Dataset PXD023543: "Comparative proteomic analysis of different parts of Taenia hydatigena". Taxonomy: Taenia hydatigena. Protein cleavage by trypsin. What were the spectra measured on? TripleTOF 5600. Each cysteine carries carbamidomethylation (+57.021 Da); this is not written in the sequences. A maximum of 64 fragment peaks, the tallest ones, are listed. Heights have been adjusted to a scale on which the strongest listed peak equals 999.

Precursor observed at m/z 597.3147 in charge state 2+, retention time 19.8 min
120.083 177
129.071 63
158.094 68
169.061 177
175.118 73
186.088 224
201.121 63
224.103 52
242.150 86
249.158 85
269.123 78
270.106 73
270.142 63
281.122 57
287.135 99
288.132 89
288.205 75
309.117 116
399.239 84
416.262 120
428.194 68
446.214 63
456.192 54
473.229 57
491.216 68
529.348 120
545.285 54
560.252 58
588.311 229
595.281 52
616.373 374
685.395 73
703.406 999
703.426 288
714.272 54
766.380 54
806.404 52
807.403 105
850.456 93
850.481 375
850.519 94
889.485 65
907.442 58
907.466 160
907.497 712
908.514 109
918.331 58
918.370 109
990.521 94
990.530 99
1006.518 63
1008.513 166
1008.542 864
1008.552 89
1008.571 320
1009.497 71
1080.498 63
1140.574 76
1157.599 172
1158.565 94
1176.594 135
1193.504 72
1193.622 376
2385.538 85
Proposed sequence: GQTGFSSLQIR [very strong, 99%]
Modifications: none | Theoretical neutral mass: 1192.6200 Da | Mass error: -4.3 ppm | Intensity explained: 53% | Bonds covered: 9 of 10 | Precursor neutral mass: 1192.615 Da
Ion assignments: 120.083 is immonium F, 158.094 is a2+, 169.061 is b2-NH3+, 175.118 is y1+, 186.088 is b2+, 242.150 is internal LQ, 269.123 is b3-H2O+, 270.106 is b3-NH3+, 287.135 is b3+, 288.205 is y2+, 399.239 is y3-NH3+, 416.262 is y3+, 491.216 is b5+, 529.348 is y4+, 560.252 is b6-H2O+, 588.311 is p-H2O++, 616.373 is y5+, 685.395 is y6-H2O+, 703.406 is y6+, 850.481 is y7+, 889.485 is y8-H2O+, 907.497 is y8+, 990.530 is y9-H2O+, 1008.552 is y9+, 1193.622 is p+